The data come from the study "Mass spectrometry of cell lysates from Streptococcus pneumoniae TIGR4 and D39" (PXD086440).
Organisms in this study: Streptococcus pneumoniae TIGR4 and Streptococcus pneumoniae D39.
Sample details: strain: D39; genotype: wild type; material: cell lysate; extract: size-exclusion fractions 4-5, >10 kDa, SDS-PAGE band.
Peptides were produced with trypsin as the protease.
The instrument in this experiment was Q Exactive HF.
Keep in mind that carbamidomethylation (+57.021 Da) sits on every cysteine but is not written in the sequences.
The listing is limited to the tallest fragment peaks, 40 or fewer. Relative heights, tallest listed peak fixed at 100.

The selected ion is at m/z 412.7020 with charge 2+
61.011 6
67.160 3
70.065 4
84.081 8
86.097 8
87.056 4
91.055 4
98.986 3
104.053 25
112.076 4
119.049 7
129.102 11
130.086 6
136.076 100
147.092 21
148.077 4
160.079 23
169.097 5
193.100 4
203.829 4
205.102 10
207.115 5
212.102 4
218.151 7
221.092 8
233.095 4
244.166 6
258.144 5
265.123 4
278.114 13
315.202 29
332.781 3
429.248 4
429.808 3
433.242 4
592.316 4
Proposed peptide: MTYNPAK
Assignment confidence: 99%
Theoretical neutral mass: 823.3898 Da; Matched intensity: 65%; Bonds covered: 4 of 6; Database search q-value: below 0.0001; Taxon: Streptococcus pneumoniae; Residues the ladder does not order: M1-T2, A6-K7
Matched peaks: 136.076 is Imm-Y | 315.202 is y3 | 104.053 is Imm-M | 278.114 is internal YN | 129.102 is y1-H2O | 205.102 is a2 | 84.081 is Imm-K-NH3 | 218.151 is y2 | 130.086 is y1-NH3 | 169.097 is internal PA | 212.102 is internal NP | 592.316 is y5 | 70.065 is Imm-P | 429.248 is y4 | 233.095 is b2 | 87.056 is Imm-N